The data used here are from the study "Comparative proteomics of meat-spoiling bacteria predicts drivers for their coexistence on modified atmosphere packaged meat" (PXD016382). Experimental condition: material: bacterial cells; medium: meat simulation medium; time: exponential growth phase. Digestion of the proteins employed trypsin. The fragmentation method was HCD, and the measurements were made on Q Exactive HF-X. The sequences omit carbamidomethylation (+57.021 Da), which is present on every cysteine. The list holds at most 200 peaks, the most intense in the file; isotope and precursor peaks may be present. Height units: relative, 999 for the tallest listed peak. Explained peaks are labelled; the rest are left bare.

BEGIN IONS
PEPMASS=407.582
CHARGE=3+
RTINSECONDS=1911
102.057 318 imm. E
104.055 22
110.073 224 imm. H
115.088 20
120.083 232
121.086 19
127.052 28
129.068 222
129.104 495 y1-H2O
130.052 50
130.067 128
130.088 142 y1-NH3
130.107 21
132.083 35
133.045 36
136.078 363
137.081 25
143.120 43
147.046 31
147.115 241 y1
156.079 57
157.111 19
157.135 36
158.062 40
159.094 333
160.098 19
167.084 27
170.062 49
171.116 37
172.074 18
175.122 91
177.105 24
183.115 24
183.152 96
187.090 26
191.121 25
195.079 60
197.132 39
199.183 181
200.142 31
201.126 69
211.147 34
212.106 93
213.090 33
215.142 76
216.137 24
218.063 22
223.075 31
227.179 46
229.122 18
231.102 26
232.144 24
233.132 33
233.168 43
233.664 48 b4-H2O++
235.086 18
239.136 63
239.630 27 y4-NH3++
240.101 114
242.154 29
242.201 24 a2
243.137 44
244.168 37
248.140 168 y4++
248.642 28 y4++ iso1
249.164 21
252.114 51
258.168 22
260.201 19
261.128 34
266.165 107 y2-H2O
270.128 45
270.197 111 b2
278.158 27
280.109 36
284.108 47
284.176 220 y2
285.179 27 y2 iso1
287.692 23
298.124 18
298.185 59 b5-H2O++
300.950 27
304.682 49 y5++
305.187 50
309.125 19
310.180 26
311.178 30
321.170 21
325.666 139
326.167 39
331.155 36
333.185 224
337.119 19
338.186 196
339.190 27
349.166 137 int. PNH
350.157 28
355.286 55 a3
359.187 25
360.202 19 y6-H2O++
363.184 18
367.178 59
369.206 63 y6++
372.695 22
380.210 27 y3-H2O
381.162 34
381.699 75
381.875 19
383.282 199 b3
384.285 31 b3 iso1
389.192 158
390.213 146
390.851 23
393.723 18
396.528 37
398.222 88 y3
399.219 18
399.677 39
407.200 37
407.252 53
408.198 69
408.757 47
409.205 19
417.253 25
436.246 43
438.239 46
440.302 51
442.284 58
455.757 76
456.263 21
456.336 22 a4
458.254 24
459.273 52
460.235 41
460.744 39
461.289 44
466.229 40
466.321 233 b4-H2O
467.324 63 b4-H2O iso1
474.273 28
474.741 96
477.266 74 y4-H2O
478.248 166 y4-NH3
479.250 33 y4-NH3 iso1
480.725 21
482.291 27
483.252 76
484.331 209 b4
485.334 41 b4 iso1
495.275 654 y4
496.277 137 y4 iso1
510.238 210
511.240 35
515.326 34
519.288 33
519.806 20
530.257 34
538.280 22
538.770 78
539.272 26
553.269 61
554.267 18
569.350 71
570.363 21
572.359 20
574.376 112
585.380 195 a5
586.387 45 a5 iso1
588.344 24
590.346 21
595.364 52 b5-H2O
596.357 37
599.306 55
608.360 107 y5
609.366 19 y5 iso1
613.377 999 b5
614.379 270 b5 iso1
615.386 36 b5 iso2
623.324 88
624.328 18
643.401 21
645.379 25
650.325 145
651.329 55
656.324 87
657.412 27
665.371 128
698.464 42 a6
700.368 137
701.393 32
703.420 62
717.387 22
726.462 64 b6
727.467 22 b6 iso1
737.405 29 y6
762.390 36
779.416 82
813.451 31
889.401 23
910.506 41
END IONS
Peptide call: RLLTELPNHK (secure)
PTMs: none
Calculated monoisotopic mass: 1219.7037 Da
Cleavages seen: 8 of 9
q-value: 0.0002
Residues the ladder does not order: R1-L2